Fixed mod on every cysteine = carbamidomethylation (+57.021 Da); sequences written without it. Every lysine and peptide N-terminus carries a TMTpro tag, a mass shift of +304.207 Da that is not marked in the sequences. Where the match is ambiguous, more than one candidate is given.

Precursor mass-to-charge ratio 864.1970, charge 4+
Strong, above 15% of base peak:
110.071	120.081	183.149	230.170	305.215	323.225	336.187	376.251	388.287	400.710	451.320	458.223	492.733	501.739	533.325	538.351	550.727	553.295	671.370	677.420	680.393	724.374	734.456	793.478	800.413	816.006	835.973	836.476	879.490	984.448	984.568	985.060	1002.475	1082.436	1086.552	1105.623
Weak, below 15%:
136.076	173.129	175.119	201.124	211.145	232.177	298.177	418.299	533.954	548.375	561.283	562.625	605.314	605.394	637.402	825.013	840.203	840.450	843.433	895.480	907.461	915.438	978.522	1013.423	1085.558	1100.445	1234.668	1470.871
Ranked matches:
* APS[Phospho]EEDSLSSVPISPYKDEPWK, almost certain, 99%
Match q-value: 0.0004
Protein match: Small ribosomal subunit protein mS40 (MRPS18B, Q9Y676)
Protein positions: 36-57
Order not shown by the fragments: P2-D6, L8-V11, P12-I13, P15-K17, D18-E19
Annotated peaks: 136.076 (Imm-Y), 298.177 (PIS internal), 305.215 (tag ion), 376.251 (b1), 451.320 (y1), 637.402 (y2), 671.370 (b4-H3PO4), 734.456 (y3), 800.413 (b5-H3PO4), 835.973 (y8 2+), 879.490 (y9 2+), 915.438 (b6-H3PO4), 978.522 (y5), 984.568 (y11 2+), 1002.475 (b7-H3PO4), 1013.423 (b6), 1082.436 (b7-H2O), 1100.445 (b7)

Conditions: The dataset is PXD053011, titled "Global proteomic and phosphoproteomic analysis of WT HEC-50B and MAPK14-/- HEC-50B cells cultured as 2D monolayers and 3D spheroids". Species: Homo sapiens. Recorded for this sample: strain: HEC-50B; material: cells; time: 12 days culture; extract: phosphopeptides (Fe-NTA enrichment); mixed conditions: wild type and MAPK14 knockout, 2D monolayer and 3D spheroid; fraction: 2. Digestion was done with trypsin. Fragmentation: HCD; instrument: Orbitrap Exploris 480.